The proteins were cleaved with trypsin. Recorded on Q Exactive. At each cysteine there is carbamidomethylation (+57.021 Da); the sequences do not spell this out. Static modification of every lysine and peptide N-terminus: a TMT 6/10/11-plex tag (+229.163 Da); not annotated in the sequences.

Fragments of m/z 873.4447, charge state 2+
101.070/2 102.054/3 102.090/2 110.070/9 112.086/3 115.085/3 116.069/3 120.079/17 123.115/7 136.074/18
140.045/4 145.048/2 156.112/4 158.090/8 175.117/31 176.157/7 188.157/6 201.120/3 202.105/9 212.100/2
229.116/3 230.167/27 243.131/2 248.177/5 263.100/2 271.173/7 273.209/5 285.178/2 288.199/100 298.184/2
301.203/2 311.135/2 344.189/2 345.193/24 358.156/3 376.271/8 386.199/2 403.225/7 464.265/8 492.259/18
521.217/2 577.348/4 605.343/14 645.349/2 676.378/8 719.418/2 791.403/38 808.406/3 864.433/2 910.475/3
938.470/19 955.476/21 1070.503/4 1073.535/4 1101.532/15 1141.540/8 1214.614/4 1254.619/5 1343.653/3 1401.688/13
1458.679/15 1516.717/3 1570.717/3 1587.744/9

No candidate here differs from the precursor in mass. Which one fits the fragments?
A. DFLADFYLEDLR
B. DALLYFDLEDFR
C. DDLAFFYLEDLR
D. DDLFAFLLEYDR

A.

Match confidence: 0.99
What each peak is: y(1)+ 175.117 | y(2)+ 288.199 | y(3)+ 403.225 | y(5)+ 645.349 | y(6)+ 808.406 | y(7)+ 955.476 | y(8)+ 1070.503 | y(9)+ 1141.540 | y(10)+ 1254.619 | y(11)+ 1401.688 | b(1)+ 345.193 | b(2)+ 492.259 | b(3)+ 605.343 | b(4)+ 676.378 | b(5)+ 791.403 | b(6)+ 938.470 | b(7)+ 1101.532 | b(8)+ 1214.614 | b(9)+ 1343.653 | b(10)+ 1458.679 | y(1)-NH3+ 158.090 | y(2)-NH3+ 271.173 | y(3)-NH3+ 386.199 | a(2)+ 464.265 | a(3)+ 577.348 | a(6)+ 910.475 | a(7)+ 1073.535 | precursor-H2O++ 864.433 | internal DL-CO 201.120 | internal DL 229.116 | internal LE 243.131 | internal DF 263.100 | internal FY 311.135 | internal LED 358.156 | internal YLED 521.217 | Imm-E 102.054 | Imm-R-NH3 112.086 | Imm-F 120.079 | Imm-Y 136.074 | whole tag 230.167